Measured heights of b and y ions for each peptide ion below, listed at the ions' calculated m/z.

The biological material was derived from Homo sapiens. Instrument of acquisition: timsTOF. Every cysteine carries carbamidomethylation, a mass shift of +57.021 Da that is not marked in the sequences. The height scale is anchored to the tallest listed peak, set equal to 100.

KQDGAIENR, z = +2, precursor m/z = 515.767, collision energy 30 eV
289.162;28 "y2"
372.188;20 "b3"
531.289;39 "y4"
602.326;21 "y5"
659.347;56 "y6"
774.374;100 "y7"
902.433;30 "y8"

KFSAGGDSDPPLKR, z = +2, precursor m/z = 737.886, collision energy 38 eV
363.203;99 "b3"
610.404;100 "y5"
865.369;56 "b9"
927.489;53 "y8"
1041.532;63 "y10"
1346.670;45 "y13"

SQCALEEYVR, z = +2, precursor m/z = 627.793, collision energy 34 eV
216.098;42 "b2"
376.129;53 "b3"
437.251;36 "y3"
447.166;47 "b4"
560.250;14 "b5"
566.293;51 "y4"
695.336;100 "y5"
808.420;79 "y6"
818.335;26 "b7"
879.457;69 "y7"
1039.488;64 "y8"

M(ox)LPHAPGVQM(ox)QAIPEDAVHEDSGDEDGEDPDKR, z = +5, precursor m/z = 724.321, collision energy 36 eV
303.214;100 "y2"
358.180;31 "b3"
466.209;9 "y8^2"
515.294;94 "y4"
630.321;69 "y5"
759.363;61 "y6"
816.385;80 "y7"
819.418;64 "b8"
931.412;18 "y8"
1092.514;52 "b20^2"
1106.449;66 "y20^2"
1279.568;59 "b24^2"

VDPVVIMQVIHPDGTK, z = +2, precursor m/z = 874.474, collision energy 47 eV
312.155;43 "b3"
411.224;51 "b4"
420.209;89 "y4"
510.292;60 "b5"
517.262;100 "y5"
623.376;38 "b6"
654.321;76 "y6"
754.417;33 "b7"
767.405;62 "y7"
866.473;50 "y8"
882.475;38 "b8"
981.544;6 "b9"
994.532;91 "y9"
1094.628;28 "b10"
1125.572;29 "y10"
1231.687;27 "b11"
1238.656;30 "y11"
1337.725;45 "y12"

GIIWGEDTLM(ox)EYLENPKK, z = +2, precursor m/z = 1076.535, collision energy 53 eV
284.197;100 "b3"
372.261;50 "y3"
470.276;85 "b4"
615.346;59 "y5"
656.340;17 "b6"
728.430;63 "y6"
872.415;50 "b8"
891.493;50 "y7"
1020.536;37 "y8"

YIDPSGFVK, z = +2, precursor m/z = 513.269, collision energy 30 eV
277.155;78 "b2"
450.271;44 "y4"
489.234;65 "b4"
537.303;15 "y5"
634.356;100 "y6"
749.383;31 "y7"
780.356;45 "b7"
862.467;73 "y8"

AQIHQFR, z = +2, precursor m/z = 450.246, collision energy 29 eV
200.103;13 "b2"
313.187;15 "b3"
322.187;8 "y2"
450.246;43 "y3"
578.305;14 "b5"
587.305;100 "y4"
700.389;61 "y5"
725.373;8 "b6"
828.448;30 "y6"

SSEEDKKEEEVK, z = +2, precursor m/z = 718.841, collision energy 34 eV
246.181;97 "y2"
633.309;77 "y5"
761.404;100 "y6"
804.373;95 "b7"
889.499;57 "y7"
933.416;56 "b8"
1191.501;70 "b10"

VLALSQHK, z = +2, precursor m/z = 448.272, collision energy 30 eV
284.172;35 "y2"
284.197;9 "b3"
412.230;20 "y3"
499.262;23 "y4"
612.346;35 "y5"
683.383;100 "y6"
796.468;73 "y7"